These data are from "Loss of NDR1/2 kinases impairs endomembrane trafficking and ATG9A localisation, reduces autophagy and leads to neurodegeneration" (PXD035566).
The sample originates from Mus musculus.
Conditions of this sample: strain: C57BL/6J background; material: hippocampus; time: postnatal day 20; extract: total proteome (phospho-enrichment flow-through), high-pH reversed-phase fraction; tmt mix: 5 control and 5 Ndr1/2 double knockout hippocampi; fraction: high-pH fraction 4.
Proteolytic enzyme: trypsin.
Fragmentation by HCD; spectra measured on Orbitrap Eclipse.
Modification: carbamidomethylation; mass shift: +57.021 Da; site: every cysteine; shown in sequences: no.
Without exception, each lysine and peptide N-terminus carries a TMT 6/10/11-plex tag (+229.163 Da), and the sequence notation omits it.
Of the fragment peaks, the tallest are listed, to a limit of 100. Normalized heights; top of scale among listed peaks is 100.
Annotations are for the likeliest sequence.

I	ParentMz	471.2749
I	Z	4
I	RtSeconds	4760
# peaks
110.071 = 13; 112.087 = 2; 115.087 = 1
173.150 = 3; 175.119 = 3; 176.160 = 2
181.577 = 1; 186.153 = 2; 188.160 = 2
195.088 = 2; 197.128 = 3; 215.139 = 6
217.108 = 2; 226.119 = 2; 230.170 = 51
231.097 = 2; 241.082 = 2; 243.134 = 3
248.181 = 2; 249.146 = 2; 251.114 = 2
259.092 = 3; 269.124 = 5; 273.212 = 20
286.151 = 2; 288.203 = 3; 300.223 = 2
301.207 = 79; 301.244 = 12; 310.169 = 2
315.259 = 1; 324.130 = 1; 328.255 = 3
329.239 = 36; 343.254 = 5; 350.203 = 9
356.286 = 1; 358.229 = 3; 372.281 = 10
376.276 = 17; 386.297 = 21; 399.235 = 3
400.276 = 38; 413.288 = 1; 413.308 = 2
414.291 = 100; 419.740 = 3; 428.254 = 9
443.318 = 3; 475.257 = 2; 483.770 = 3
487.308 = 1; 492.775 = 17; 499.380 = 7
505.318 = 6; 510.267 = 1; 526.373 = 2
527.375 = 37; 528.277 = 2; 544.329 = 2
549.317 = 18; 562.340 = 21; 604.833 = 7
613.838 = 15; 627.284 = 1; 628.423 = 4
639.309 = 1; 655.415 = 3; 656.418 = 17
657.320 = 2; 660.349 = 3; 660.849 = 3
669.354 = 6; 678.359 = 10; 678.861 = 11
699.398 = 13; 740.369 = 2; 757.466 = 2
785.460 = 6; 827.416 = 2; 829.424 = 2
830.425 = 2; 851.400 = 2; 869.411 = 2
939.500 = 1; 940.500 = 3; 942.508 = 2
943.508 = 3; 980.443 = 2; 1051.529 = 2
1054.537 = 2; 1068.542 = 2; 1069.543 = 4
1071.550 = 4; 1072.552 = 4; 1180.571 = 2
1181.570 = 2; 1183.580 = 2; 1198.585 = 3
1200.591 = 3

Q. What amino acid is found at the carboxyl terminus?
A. Lysine (K).

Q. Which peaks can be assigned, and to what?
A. {"y1+ +K": 376.276, "y2+ +E": 505.318, "y3+ +G": 562.340, "y4+ +H": 699.398, "y4++": 350.203, "y5++ +R": 428.254, "y6++ +E": 492.775, "y7++ +I": 549.317, "y8++ +E": 613.838, "y9++ +E": 678.359, "b1+ +A": 301.207, "b2+ +L": 414.291, "b3+ +L": 527.375, "b4+ +E": 656.418, "b5+ +E": 785.460, "y2-H2O+": 487.308, "y3-H2O+": 544.329, "y5-NH3++": 419.740, "y6-H2O++": 483.770, "y8-H2O++": 604.833, "y9-H2O++": 669.354, "a1+": 273.212, "a2+": 386.297, "a3+": 499.380, "a4+": 628.423, "a5+": 757.466, "internal HG": 195.088, "internal LE-CO": 215.139, "internal EE-CO": 231.097, "internal EE-H2O": 241.082, "internal LE": 243.134, "internal EE": 259.092, "internal ER": 286.151, "internal HGE": 324.130, "internal IER": 399.235, "internal EIER": 528.277, "Imm-H": 110.071, "Imm-R-NH3": 112.087, "whole tag": 230.170, "y9++ 13C": 678.861}

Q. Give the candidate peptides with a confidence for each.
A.
* ALLEEIERHGEK	very high, 99%

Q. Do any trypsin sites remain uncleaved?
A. The missed-cleavage count is 1, with no cut after R8.

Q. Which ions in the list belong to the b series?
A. b1, b2, b3, b4 and b5.

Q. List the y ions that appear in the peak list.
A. y1, y2, y3, y4, y5, y6, y7, y8 and y9.

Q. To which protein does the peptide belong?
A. Plectin (Plec, Q9QXS1), residues 1398 to 1409.